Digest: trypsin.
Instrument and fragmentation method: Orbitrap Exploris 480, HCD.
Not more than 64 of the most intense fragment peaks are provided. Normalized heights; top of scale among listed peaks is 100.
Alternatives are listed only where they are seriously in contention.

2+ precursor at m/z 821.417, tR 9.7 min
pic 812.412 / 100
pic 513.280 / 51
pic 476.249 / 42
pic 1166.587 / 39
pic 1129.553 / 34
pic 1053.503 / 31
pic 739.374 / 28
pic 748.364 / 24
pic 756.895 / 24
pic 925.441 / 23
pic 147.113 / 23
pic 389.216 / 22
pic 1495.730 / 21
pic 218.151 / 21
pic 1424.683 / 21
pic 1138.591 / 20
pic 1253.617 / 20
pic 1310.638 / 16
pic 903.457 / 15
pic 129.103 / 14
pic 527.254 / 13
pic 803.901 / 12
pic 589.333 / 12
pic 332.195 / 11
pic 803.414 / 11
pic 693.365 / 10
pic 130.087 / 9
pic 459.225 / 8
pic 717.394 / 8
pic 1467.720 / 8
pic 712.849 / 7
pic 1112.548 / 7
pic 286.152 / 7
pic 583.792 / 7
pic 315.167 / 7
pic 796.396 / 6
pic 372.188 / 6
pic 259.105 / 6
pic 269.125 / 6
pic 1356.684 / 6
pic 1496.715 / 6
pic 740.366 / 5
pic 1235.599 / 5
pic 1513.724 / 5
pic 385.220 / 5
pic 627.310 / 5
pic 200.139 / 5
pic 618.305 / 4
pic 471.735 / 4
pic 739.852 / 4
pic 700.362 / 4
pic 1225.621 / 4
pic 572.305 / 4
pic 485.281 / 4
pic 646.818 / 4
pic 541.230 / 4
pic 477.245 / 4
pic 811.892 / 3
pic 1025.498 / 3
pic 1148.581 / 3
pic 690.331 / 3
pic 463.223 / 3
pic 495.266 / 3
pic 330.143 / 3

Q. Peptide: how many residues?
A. Residues: 15.

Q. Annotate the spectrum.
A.
  147.113 y1
  218.151 y2
  332.195 y3
  389.216 y4
  476.249 y5
  589.333 y6
  717.394 y7
  903.457 y9
  1129.553 y11
  1356.684 y13
  756.895 y14++
  286.152 b2
  385.220 b3
  513.280 b4
  739.374 b6
  796.396 b7
  925.441 b8
  463.223 b8++
  1053.503 b9
  527.254 b9++
  1166.587 b10
  583.792 b10++
  1253.617 b11
  627.310 b11++
  1310.638 b12
  1424.683 b13
  712.849 b13++
  1495.730 b14
  748.364 b14++
  129.103 y1-H2O
  130.087 y1-NH3
  200.139 y2-H2O
  315.167 y3-NH3
  372.188 y4-NH3
  459.225 y5-NH3
  572.305 y6-NH3
  700.362 y7-NH3
  269.125 b2-NH3
  495.266 b4-H2O
  1148.581 b10-H2O
  1235.599 b11-H2O
  618.305 b11-H2O++
  646.818 b12-H2O++
  739.852 b14-NH3++
  1138.591 a10
  1225.621 a11
  1467.720 a14
  812.412 parent-H2O++
  259.105 internal SGN
  330.143 internal SGNA
  541.230 internal PEGEQ

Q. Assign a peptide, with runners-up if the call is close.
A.
1. ERVQPEGEQISGNAK	0.99

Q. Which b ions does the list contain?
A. b2, b3, b4, b6, b7, b8, b9, b10, b11, b12, b13 and b14.

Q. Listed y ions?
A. y1, y2, y3, y4, y5, y6, y7, y9, y11, y13 and y14.